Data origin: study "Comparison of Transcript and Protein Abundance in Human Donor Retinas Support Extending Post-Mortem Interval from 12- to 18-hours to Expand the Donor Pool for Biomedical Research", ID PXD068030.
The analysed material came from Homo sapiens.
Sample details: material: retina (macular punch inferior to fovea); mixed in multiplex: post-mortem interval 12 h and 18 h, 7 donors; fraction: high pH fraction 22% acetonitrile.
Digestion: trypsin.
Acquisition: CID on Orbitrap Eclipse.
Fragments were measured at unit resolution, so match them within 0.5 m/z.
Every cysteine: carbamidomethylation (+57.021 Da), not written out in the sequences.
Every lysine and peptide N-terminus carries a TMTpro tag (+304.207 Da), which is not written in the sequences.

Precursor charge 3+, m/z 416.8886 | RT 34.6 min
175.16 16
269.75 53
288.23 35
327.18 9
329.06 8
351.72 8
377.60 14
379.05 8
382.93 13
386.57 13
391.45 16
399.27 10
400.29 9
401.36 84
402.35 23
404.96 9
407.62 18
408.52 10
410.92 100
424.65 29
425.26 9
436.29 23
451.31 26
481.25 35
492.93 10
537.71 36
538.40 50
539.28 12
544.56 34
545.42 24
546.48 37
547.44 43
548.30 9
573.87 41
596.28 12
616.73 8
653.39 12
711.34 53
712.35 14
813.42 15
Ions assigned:
175.16 → y1
269.75 → y4^2
288.23 → y2
327.18 → y5^2
401.36 → y3
402.35 → y3 13C
407.62 → y6^2
410.92 → precursor-18^3
424.65 → b4^2
436.29 → b1
481.25 → b5^2
537.71 → b6^2
538.40 → y4
539.28 → y4 13C
596.28 → b2
653.39 → y5
711.34 → b3
712.35 → b3 13C
813.42 → y6
Hits:
- MCDHLIR (prob. 99%)
Elemental formula: C46[13C]7H90N14[15N]2O14S2
Calculated monoisotopic mass: 1247.6439 Da
Precursor mass error: +0.0 ppm
Backbone bonds with an ion: 6 of 6
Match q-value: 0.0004
From protein: Lipopolysaccharide-responsive and beige-like anchor protein (LRBA, P50851)
Protein positions: 1934-1940
Precursor neutral mass: 1247.644 Da
Order not shown by the fragments: none